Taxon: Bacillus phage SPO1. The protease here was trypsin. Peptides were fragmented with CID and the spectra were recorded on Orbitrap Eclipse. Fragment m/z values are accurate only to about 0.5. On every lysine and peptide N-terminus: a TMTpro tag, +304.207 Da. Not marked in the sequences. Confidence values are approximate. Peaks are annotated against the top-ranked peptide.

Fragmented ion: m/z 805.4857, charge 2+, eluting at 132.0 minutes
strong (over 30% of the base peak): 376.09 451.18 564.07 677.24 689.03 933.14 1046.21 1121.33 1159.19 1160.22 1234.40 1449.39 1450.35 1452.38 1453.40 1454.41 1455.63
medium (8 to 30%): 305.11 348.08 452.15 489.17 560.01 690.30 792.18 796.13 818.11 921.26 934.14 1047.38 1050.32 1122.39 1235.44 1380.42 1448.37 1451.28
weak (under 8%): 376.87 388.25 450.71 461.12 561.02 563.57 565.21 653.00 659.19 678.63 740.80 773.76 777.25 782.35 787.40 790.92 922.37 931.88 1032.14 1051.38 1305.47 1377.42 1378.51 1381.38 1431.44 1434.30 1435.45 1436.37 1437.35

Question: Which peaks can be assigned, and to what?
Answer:
  451.18 y1
  564.07 y2
  677.24 y3
  792.18 y4
  921.26 y5
  1050.32 y6
  1121.33 y7
  1234.40 y8
  376.09 b1
  489.17 b2
  560.01 b3
  689.03 b4
  818.11 b5
  933.14 b6
  1046.21 b7
  1159.19 b8
  659.19 y3-H2O
  348.08 a1
  796.13 prec-H2O(2+)
  452.15 y1+i
  565.21 y2+i
  922.37 y5+i
  934.14 b6+i
  1047.38 b7+i
  1051.38 y6+i
  1122.39 y7+i
  1160.22 b8+i
  1235.44 y8+i

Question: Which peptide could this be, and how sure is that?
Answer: ALAEEDLLK
ID confidence: 0.99

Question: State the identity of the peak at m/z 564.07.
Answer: The ion y2 accounts for m/z 564.07: the last 2 residues (LK), charge 1+.